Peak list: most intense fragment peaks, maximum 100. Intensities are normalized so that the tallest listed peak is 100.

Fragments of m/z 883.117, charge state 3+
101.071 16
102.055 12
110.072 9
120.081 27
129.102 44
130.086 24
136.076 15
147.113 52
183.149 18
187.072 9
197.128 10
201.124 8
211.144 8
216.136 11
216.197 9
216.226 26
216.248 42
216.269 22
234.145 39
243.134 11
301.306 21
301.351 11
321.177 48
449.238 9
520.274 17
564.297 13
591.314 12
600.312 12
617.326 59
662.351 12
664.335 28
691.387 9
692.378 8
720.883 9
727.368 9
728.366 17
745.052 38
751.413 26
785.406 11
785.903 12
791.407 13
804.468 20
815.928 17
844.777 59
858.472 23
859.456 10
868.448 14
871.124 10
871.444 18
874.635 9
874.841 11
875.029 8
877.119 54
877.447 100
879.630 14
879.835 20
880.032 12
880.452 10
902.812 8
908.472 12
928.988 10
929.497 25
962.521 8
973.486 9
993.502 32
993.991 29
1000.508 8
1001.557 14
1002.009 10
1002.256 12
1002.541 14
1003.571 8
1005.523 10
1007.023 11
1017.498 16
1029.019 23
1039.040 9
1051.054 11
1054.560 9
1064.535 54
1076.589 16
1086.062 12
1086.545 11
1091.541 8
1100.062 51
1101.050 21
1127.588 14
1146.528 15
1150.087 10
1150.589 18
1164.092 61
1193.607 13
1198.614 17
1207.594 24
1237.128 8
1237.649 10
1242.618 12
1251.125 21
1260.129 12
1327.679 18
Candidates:
1. DALDRSMVEEGTGLRLLEAAAQSSK, probability 99%
Share of listed intensity explained: 49%
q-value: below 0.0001
Source protein: Plectin (Plec, Q9QXS1)
Position in protein: 4592-4616
Species: Mus musculus
What each peak is: 101.071 (imm. Q), 102.055 (imm. E), 129.102 (y1-H2O), 130.086 (y1-NH3), 147.113 (y1), 187.072 (b2), 216.136 (y2-H2O), 234.145 (y2), 243.134 (internal LE), 321.177 (y3), 449.238 (y4), 520.274 (y5), 591.314 (y6), 662.351 (y7), 751.413 (y15²⁺), 815.928 (y16²⁺), 844.777 (y24³⁺), 871.444 (y17-H2O²⁺), 877.119 (precursor-H2O³⁺), 877.447 (precursor-NH3³⁺), 880.452 (y17²⁺), 928.988 (b17²⁺), 993.502 (b18²⁺), 1029.019 (b19²⁺), 1039.040 (y20²⁺), 1064.535 (b20²⁺), 1091.541 (b21-NH3²⁺), 1100.062 (b21²⁺), 1146.528 (b10), 1164.092 (b22²⁺), 1198.614 (b23-H2O²⁺), 1207.594 (b23²⁺), 1242.618 (b24-NH3²⁺), 1251.125 (b24²⁺)

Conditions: The sample was taken from Mus musculus. The sample: strain: C57BL/10J; extract: SDS lysate, MED FASP LysC and trypsin digest. Protein digestion was performed with trypsin. Instrument: Q Exactive HF (fragmentation by HCD).